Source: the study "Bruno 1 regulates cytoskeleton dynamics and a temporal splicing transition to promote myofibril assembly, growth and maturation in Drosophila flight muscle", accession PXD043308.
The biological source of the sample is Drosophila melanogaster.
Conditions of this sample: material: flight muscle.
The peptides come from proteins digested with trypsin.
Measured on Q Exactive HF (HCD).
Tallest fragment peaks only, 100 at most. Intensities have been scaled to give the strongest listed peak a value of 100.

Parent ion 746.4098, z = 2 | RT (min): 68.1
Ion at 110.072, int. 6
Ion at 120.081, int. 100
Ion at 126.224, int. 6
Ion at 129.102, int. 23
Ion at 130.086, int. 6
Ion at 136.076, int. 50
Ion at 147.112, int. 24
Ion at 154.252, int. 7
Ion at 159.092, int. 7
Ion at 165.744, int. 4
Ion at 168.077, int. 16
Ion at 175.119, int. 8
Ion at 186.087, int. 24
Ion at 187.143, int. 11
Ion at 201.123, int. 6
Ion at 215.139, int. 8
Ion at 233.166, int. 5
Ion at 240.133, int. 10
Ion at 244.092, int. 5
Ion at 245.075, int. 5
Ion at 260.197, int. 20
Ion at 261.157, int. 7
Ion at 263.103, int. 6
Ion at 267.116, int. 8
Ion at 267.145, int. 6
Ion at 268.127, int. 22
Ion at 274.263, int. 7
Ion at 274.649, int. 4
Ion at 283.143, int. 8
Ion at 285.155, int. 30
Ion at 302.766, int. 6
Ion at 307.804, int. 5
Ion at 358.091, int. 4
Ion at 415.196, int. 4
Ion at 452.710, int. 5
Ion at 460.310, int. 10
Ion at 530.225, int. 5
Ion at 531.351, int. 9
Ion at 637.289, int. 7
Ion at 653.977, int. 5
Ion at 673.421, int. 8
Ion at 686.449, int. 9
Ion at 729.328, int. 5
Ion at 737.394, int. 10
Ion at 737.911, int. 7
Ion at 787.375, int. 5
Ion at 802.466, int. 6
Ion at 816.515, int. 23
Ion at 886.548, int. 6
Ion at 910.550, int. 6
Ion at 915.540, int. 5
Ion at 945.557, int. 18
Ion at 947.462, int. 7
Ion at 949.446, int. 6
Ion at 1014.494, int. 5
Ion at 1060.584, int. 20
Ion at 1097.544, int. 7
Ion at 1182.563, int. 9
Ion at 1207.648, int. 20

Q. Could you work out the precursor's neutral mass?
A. 1490.805 Da. Working: subtract the proton mass 1.00728 from the m/z, then multiply by 2.

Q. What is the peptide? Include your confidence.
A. QGVFDEATIATVLK, 99%

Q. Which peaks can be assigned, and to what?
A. 120.08 = Imm-F | 129.10 = y_1-H2O | 130.09 = y_1-NH3 | 147.11 = y_1 | 168.08 = b_2-H2O | 186.09 = b_2 | 187.14 = TI-CO internal | 201.12 = TV internal | 215.14 = TI internal | 245.08 = DE internal | 260.20 = y_2 | 263.10 = FD internal | 267.15 = b_3-H2O | 268.13 = b_3-NH3 | 285.16 = b_3 | 415.20 = b_4-NH3 | 460.31 = y_4 | 530.23 = b_5-NH3 | 531.35 = y_5 | 737.39 = precursor-H2O++ | 816.52 = y_8 | 945.56 = y_9 | 1014.49 = b_10-H2O | 1060.58 = y_10 | 1207.65 = y_11